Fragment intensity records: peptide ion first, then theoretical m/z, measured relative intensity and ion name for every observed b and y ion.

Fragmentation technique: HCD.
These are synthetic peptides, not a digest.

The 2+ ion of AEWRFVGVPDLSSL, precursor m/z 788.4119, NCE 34
[132.1019]=0.12 [y1]
[201.0870]=0.02 [b2]
[219.1339]=0.29 [y2]
[306.1660]=0.07 [y3]
[419.2500]=0.03 [y4]
[423.7165]=0.01 [b7++]
[473.2507]=0.02 [b8++]
[534.2770]=0.01 [y5]
[543.2674]=0.10 [b4]
[579.2905]=0.01 [b10++]
[631.3297]=0.33 [y6]
[679.3486]=0.01 [b12++]
[690.3358]=0.05 [b5]
[730.3981]=0.01 [y7]
[789.4042]=0.12 [b6]
[846.4257]=0.28 [b7]
[945.4941]=1.00 [b8]
[1157.5739]=0.56 [b10]
[1189.6576]=0.01 [y11]
[1270.6578]=0.08 [b11]
[1357.6899]=0.07 [b12]
[1375.7368]=0.01 [y12]
[1444.7219]=0.01 [b13]

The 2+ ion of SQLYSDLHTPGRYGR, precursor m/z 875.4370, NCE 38
[175.1190]=0.19 [y1]
[216.0979]=1.00 [b2]
[329.1819]=0.42 [b3]
[395.2037]=0.14 [y3]
[472.2465]=0.08 [y8++]
[528.7885]=0.67 [y9++]
[705.3791]=0.26 [y6]
[711.3497]=0.06 [y12++]
[806.4268]=0.15 [y7]
[944.4472]=0.07 [b8]

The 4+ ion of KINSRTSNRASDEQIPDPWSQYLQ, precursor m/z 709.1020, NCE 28
[147.0764]=1.00 [y1]
[260.1605]=0.41 [y2]
[423.2238]=0.08 [y3]
[444.2322]=0.02 [b12+++]
[487.2465]=0.01 [b13+++]
[529.9326]=0.28 [b14+++]
[551.2824]=0.03 [y4]
[567.6273]=0.18 [b15+++]
[599.9783]=0.02 [b16+++]
[608.3312]=0.01 [b11++]
[638.3144]=0.28 [y5]
[638.3206]=0.28 [b17+++]
[665.8447]=0.08 [b12++]
[670.6715]=0.23 [b18+++]
[730.3660]=0.08 [b13++]
[732.6979]=0.14 [b19+++]
[761.7086]=0.12 [b20+++]
[794.3953]=0.63 [b14++]
[804.3948]=0.14 [b21+++]
[850.9374]=0.79 [b15++]
[858.7492]=0.17 [b22+++]
[896.4439]=0.05 [b23+++]
[899.4637]=0.02 [b16++]
[921.4465]=0.05 [y7]
[956.9772]=0.77 [b17++]
[1005.5036]=0.16 [b18++]
[1098.5432]=0.11 [b19++]
[1133.5262]=0.15 [y9]
[1142.0592]=0.05 [b20++]
[1206.0885]=0.11 [b21++]
[1287.6202]=0.04 [b22++]

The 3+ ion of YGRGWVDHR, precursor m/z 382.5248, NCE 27
[156.5926]=0.09 [y2++]
[175.1190]=0.29 [y1]
[214.1060]=0.07 [y3++]
[263.6403]=0.05 [y4++]
[310.6506]=0.05 [b5++]
[312.1779]=1.00 [y2]
[427.2048]=0.33 [y3]
[434.2146]=0.03 [b4]
[463.2412]=0.05 [y7++]
[486.2278]=0.03 [b8++]
[491.7519]=0.40 [y8++]
[526.2732]=0.09 [y4]
[620.2939]=0.24 [b5]
[719.3624]=0.04 [b6]
[834.3893]=0.04 [b7]

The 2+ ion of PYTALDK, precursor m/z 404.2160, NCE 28
[147.1128]=0.54 [y1]
[261.1234]=0.35 [b2]
[262.1397]=0.29 [y2]
[362.1711]=0.16 [b3]
[375.2238]=0.14 [y3]
[446.2609]=0.15 [y4]
[547.3086]=1.00 [y5]
[661.3192]=0.07 [b6]
[710.3719]=0.96 [y6]

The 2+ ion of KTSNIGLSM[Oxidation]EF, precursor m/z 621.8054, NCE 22
[166.0863]=0.27 [y1]
[230.1499]=0.04 [b2]
[295.1288]=0.20 [y2]
[317.1819]=0.04 [b3]
[357.7109]=0.01 [b7++]
[401.2269]=0.02 [b8++]
[431.2249]=0.08 [b4]
[442.1642]=0.18 [y3]
[474.7446]=0.08 [b9++]
[529.1963]=0.59 [y4]
[539.2659]=0.49 [b10++]
[544.3090]=0.75 [b5]
[601.3304]=0.12 [b6]
[642.2803]=0.06 [y5]
[699.3018]=0.44 [y6]
[714.4145]=1.00 [b7]
[801.4465]=0.24 [b8]
[812.3859]=0.12 [y7]
[926.4288]=0.03 [y8]
[948.4819]=0.48 [b9]
[1013.4608]=0.04 [y9]
[1077.5245]=0.37 [b10]

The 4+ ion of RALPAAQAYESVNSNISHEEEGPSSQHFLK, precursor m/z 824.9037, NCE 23
[147.1128]=0.05 [y1]
[219.6448]=0.02 [b4++]
[260.1969]=0.03 [y2]
[290.6819]=0.35 [b6++]
[341.2296]=0.17 [b3]
[354.7112]=0.54 [b7++]
[390.2298]=0.78 [b8++]
[407.2653]=0.07 [y3]
[471.7614]=0.16 [b9++]
[472.2534]=0.19 [y8++]
[500.7642]=0.08 [y9++]
[509.3195]=0.44 [b5]
[536.2827]=0.12 [b10++]
[544.3242]=0.05 [y4]
[565.2855]=0.02 [y10++]
[579.7988]=0.11 [b11++]
[580.3566]=0.39 [b6]
[680.6521]=0.02 [y18+++]
[708.4152]=0.51 [b7]
[713.6749]=0.02 [y19+++]
[729.8704]=0.04 [b14++]
[742.6855]=0.07 [y20+++]
[759.4148]=0.04 [y6]
[762.8575]=0.05 [y13++]
[779.4523]=1.00 [b8]
[785.6998]=0.07 [y21+++]
[806.3735]=0.08 [y14++]
[840.0542]=0.07 [y22+++]
[846.4468]=0.02 [y7]
[862.9156]=0.05 [y15++]
[863.7333]=0.04 [y23+++]
[906.4194]=0.02 [y24+++]
[919.9370]=0.13 [y16++]
[942.5156]=0.20 [b9]
[943.4996]=0.17 [y8]
[963.4531]=0.27 [y17++]
[1000.5211]=0.09 [y9]
[1020.4745]=0.65 [y18++]
[1070.0087]=0.24 [y19++]
[1071.5582]=0.14 [b10]
[1084.5220]=0.03 [b20++]
[1113.5248]=0.66 [y20++]
[1129.5636]=0.04 [y10]
[1149.0433]=0.06 [b21++]
[1158.5902]=0.08 [b11]
[1177.5540]=0.05 [b22++]
[1178.0460]=0.59 [y21++]
[1257.6586]=0.03 [b12]
[1258.6062]=0.05 [y11]
[1259.5776]=0.33 [y22++]
[1295.0962]=0.17 [y23++]
[1611.7397]=0.03 [y14]

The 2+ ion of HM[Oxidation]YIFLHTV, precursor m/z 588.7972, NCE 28
[110.0706]=1.00 [imm(H)]
[118.0863]=0.01 [y1]
[219.1339]=0.16 [y2]
[285.1016]=0.30 [b2]
[354.6623]=0.01 [b5++]
[356.1928]=0.25 [y3]
[411.2044]=0.01 [b6++]
[448.1649]=0.06 [b3]
[469.2769]=0.05 [y4]
[479.7338]=0.50 [b7++]
[520.2677]=0.01 [y8++]
[530.2577]=0.44 [b8++]
[561.2490]=0.11 [b4]
[616.3453]=0.08 [y5]
[708.3174]=0.19 [b5]
[729.4294]=0.07 [y6]
[821.4014]=0.71 [b6]
[892.4927]=0.16 [y7]
[958.4604]=0.07 [b7]
[1039.5281]=0.12 [y8]

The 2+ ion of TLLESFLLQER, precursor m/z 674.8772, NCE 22
[175.1190]=0.07 [y1]
[215.1390]=0.93 [b2]
[304.1616]=0.19 [y2]
[328.2231]=0.38 [b3]
[432.2201]=0.44 [y3]
[446.7480]=0.01 [y7++]
[457.2657]=0.32 [b4]
[511.2693]=0.02 [y8++]
[544.2977]=0.14 [b5]
[545.3042]=0.54 [y4]
[567.8113]=0.78 [y9++]
[624.3533]=0.05 [y10++]
[658.3882]=0.44 [y5]
[691.3661]=0.14 [b6]
[804.4502]=0.18 [b7]
[805.4567]=0.42 [y6]
[892.4887]=0.91 [y7]
[917.5342]=0.12 [b8]
[1021.5313]=0.94 [y8]
[1045.5928]=0.06 [b9]
[1134.6154]=1.00 [y9]
[1174.6354]=0.04 [b10]